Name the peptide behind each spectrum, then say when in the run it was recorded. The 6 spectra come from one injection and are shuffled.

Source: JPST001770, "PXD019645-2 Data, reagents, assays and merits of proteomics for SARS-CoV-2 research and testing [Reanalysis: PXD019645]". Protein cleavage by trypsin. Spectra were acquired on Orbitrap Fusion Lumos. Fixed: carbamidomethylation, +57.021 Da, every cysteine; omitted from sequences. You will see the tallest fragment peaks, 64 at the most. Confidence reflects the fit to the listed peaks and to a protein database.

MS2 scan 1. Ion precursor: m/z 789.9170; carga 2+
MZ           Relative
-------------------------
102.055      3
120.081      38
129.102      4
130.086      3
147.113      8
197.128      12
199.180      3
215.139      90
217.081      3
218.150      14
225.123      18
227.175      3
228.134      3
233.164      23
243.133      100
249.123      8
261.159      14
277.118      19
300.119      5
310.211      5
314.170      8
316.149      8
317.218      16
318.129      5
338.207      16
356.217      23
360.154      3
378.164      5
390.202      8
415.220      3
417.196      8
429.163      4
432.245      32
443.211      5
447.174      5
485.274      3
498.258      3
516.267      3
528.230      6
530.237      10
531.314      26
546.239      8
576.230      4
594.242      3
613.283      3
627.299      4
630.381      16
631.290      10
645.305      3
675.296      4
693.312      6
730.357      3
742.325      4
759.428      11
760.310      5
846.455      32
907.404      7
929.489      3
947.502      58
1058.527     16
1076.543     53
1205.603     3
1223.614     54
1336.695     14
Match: ELLFETSEVVDVAK
Assignment confidence: 99%
Assignments:
| m/z | ion |
|---|---|
| 102.06 | a1 |
| 120.08 | imm(F) |
| 129.10 | y1-H2O |
| 130.09 | y1-NH3 |
| 147.11 | y1 |
| 199.18 | int. LL-CO |
| 215.14 | a2 |
| 217.08 | int. SE |
| 218.15 | y2 |
| 225.12 | b2-H2O |
| 227.18 | int. LL |
| 233.16 | int. LF-CO |
| 243.13 | b2 |
| 249.12 | int. FE-CO |
| 261.16 | int. LF |
| 277.12 | int. FE |
| 300.12 | int. ETS-H2O |
| 314.17 | int. VVD |
| 316.15 | int. SEV |
| 317.22 | y3 |
| 318.13 | int. ETS |
| 338.21 | b3-H2O |
| 356.22 | b3 |
| 360.15 | int. FET-H2O |
| 378.16 | int. FET |
| 390.20 | int. LFE |
| 415.22 | y4-NH3 |
| 417.20 | int. TSEV |
| 432.25 | y4 |
| 443.21 | int. EVVD |
| 447.17 | int. ETSE |
| 485.27 | b4-H2O |
| 531.31 | y5 |
| 630.38 | y6 |
| 759.43 | y7 |
| 846.46 | y8 |
| 929.49 | y9-H2O |
| 947.50 | y9 |
| 1058.53 | y10-H2O |
| 1076.54 | y10 |
| 1205.60 | y11-H2O |
| 1223.61 | y11 |
| 1336.70 | y12 |
Elution time: 13.9 minutes

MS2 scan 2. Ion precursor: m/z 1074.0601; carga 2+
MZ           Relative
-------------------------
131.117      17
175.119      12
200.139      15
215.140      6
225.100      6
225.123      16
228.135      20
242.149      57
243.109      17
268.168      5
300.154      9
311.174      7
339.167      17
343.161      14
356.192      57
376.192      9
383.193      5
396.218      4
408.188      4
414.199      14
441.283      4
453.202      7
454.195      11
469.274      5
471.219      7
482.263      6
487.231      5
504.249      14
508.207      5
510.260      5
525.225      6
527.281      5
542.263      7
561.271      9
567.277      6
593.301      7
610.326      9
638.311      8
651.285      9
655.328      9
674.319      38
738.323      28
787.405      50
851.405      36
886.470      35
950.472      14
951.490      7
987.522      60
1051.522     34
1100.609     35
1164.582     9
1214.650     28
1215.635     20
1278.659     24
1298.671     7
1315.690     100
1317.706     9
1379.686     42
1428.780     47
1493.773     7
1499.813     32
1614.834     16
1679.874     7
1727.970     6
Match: LQNLDALTNLTVLSM(ox)QSNR
Assignment confidence: 99%
Assignments:
| m/z | ion |
|---|---|
| 175.12 | y1 |
| 225.12 | b2-NH3 |
| 242.15 | b2 |
| 300.15 | int. LDA |
| 339.17 | b3-NH3 |
| 343.16 | int. NLD |
| 356.19 | b3 |
| 376.19 | y3 |
| 414.20 | int. NLDA |
| 441.28 | a4 |
| 469.27 | b4 |
| 471.22 | int. QNLD |
| 487.23 | y4-NH3 |
| 504.25 | y4 |
| 567.28 | b5-NH3 |
| 638.31 | b6-NH3 |
| 651.29 | y5 |
| 674.32 | y6-CH4SO |
| 738.32 | y6 |
| 787.41 | y7-CH4SO |
| 851.41 | y7 |
| 886.47 | y8-CH4SO |
| 950.47 | y8 |
| 987.52 | y9-CH4SO |
| 1051.52 | y9 |
| 1100.61 | y10-CH4SO |
| 1164.58 | y10 |
| 1214.65 | y11-CH4SO |
| 1278.66 | y11 |
| 1315.69 | y12-CH4SO |
| 1379.69 | y12 |
| 1428.78 | y13-CH4SO |
| 1499.81 | y14-CH4SO |
| 1614.83 | y15-CH4SO |
Elution time: 14.8 minutes

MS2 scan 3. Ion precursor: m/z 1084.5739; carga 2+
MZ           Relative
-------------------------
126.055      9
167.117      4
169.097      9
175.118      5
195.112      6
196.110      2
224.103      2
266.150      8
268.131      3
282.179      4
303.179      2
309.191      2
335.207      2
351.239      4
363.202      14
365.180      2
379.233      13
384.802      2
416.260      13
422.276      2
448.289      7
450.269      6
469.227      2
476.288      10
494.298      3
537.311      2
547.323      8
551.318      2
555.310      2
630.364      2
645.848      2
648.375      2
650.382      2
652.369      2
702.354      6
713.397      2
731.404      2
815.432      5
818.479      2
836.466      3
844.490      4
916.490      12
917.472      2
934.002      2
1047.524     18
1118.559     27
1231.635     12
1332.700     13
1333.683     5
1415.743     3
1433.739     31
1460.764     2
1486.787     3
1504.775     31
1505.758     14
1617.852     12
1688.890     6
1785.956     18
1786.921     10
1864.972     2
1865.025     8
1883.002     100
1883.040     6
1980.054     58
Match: TSPPPAIATTIAMTLGNDLQR
Assignment confidence: 99%
Assignments:
| m/z | ion |
|---|---|
| 167.12 | int. PP-CO |
| 169.10 | int. PA |
| 175.12 | y1 |
| 195.11 | int. PP |
| 266.15 | int. PPA |
| 268.13 | b3-H2O |
| 282.18 | int. PAI |
| 303.18 | y2 |
| 363.20 | int. PPPA |
| 365.18 | b4-H2O |
| 379.23 | int. PPAI |
| 416.26 | y3 |
| 450.27 | int. PPAIA |
| 476.29 | int. PPPAI |
| 547.32 | int. PPPAIA |
| 551.32 | int. PPAIAT |
| 555.31 | int. PAIATT |
| 702.35 | y6 |
| 815.43 | y7 |
| 836.47 | b9 |
| 916.49 | y8 |
| 1047.52 | y9 |
| 1118.56 | y10 |
| 1231.64 | y11 |
| 1332.70 | y12 |
| 1415.74 | y13-H2O |
| 1433.74 | y13 |
| 1486.79 | y14-H2O |
| 1504.78 | y14 |
| 1617.85 | y15 |
| 1688.89 | y16 |
| 1785.96 | y17 |
| 1864.97 | y18-H2O |
| 1883.00 | y18 |
| 1980.05 | y19 |
Elution time: 16.5 minutes

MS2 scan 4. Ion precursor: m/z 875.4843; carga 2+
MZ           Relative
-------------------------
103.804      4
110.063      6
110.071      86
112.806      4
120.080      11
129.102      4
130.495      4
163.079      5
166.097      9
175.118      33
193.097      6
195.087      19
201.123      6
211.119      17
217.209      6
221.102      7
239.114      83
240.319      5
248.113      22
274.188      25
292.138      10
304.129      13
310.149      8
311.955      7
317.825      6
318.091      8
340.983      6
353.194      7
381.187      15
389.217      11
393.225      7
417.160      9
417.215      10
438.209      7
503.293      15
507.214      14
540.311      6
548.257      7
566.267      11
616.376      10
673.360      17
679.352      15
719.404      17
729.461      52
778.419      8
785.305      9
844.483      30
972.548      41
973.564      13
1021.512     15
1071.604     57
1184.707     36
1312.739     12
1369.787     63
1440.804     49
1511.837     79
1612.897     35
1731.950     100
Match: HTAAGQLVQDLLTQVR
Assignment confidence: 99%
Assignments:
| m/z | ion |
|---|---|
| 110.07 | imm(H) |
| 175.12 | y1 |
| 211.12 | a2 |
| 221.10 | b2-H2O |
| 239.11 | b2 |
| 274.19 | y2 |
| 292.14 | b3-H2O |
| 310.15 | b3 |
| 353.19 | a4 |
| 381.19 | b4 |
| 438.21 | b5 |
| 503.29 | y4 |
| 548.26 | b6-H2O |
| 566.27 | b6 |
| 616.38 | y5 |
| 679.35 | b7 |
| 729.46 | y6 |
| 778.42 | b8 |
| 844.48 | y7 |
| 972.55 | y8 |
| 1021.51 | b10 |
| 1071.60 | y9 |
| 1184.71 | y10 |
| 1312.74 | y11 |
| 1369.79 | y12 |
| 1440.80 | y13 |
| 1511.84 | y14 |
| 1612.90 | y15 |
Elution time: 14.0 minutes

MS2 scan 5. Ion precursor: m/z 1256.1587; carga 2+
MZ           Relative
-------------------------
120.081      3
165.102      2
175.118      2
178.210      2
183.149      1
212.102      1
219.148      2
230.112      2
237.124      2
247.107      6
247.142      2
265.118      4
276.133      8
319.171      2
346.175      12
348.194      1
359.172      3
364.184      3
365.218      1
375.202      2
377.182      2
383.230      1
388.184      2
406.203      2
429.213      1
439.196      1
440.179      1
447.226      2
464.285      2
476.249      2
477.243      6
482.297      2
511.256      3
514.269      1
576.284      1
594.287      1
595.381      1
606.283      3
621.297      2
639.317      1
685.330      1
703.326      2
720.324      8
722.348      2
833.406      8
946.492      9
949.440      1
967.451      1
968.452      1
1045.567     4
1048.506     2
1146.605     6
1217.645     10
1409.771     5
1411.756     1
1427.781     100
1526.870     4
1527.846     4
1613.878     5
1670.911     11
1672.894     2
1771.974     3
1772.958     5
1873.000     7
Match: YTVFQTTGSVPIATVIINEASGSR
Assignment confidence: 99%
Assignments:
| m/z | ion |
|---|---|
| 120.08 | imm(F) |
| 175.12 | y1 |
| 212.10 | int. QT-H2O |
| 219.15 | int. VF-CO |
| 230.11 | int. QT |
| 237.12 | a2 |
| 247.11 | b2-H2O |
| 247.14 | int. VF |
| 265.12 | b2 |
| 276.13 | int. FQ |
| 319.17 | y3 |
| 346.18 | b3-H2O |
| 359.17 | int. FQT-H2O |
| 364.18 | b3 |
| 375.20 | int. VFQ |
| 377.18 | int. FQT |
| 383.23 | int. PIAT |
| 388.18 | int. QTTG |
| 406.20 | y4 |
| 476.25 | int. TVFQ |
| 477.24 | y5 |
| 482.30 | int. PIATV |
| 511.26 | b4 |
| 595.38 | int. PIATVI |
| 606.28 | y6 |
| 621.30 | b5-H2O |
| 639.32 | b5 |
| 720.32 | y7 |
| 722.35 | b6-H2O |
| 833.41 | y8 |
| 946.49 | y9 |
| 967.45 | b9-H2O |
| 968.45 | b9-H2O iso1 |
| 1045.57 | y10 |
| 1146.61 | y11 |
| 1217.65 | y12 |
| 1409.77 | y14-H2O |
| 1427.78 | y14 |
| 1526.87 | y15 |
| 1613.88 | y16 |
| 1670.91 | y17 |
| 1771.97 | y18 |
| 1873.00 | y19 |
Elution time: 16.5 minutes

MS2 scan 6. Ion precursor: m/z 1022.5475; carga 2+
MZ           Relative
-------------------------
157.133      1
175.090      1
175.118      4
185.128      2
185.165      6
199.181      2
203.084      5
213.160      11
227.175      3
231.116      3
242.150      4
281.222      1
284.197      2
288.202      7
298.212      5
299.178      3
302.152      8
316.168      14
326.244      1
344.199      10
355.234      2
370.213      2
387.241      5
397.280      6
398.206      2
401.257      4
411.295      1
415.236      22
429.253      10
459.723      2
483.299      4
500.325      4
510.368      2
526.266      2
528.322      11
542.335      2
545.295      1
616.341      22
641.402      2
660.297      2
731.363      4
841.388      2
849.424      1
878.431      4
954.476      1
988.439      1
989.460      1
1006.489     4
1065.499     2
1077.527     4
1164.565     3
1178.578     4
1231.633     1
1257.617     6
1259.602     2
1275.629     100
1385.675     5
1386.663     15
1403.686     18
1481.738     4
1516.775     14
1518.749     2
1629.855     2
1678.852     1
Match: IVMALLQPTAQFDAQELR
Assignment confidence: 99%
Assignments:
| m/z | ion |
|---|---|
| 157.13 | int. AL-CO |
| 175.09 | int. MA-CO |
| 175.12 | y1 |
| 185.13 | int. AL |
| 185.17 | a2 |
| 199.18 | int. LL-CO |
| 203.08 | int. MA |
| 213.16 | b2 |
| 227.18 | int. LL |
| 231.12 | int. VM |
| 242.15 | int. LQ |
| 288.20 | y2 |
| 298.21 | int. ALL |
| 302.15 | int. VMA |
| 316.17 | int. MAL |
| 344.20 | b3 |
| 355.23 | int. LLQ |
| 387.24 | a4 |
| 415.24 | b4 |
| 429.25 | int. MALL |
| 500.33 | a5 |
| 528.32 | b5 |
| 545.30 | y4 |
| 616.34 | y5 |
| 641.40 | b6 |
| 660.30 | int. PTAQFD |
| 731.36 | y6 |
| 878.43 | y7 |
| 989.46 | y8-NH3 |
| 1006.49 | y8 |
| 1077.53 | y9 |
| 1178.58 | y10 |
| 1257.62 | y11-H2O |
| 1275.63 | y11 |
| 1385.68 | y12-H2O |
| 1386.66 | y12-NH3 |
| 1403.69 | y12 |
| 1516.78 | y13 |
| 1629.86 | y14 |
Elution time: 15.4 minutes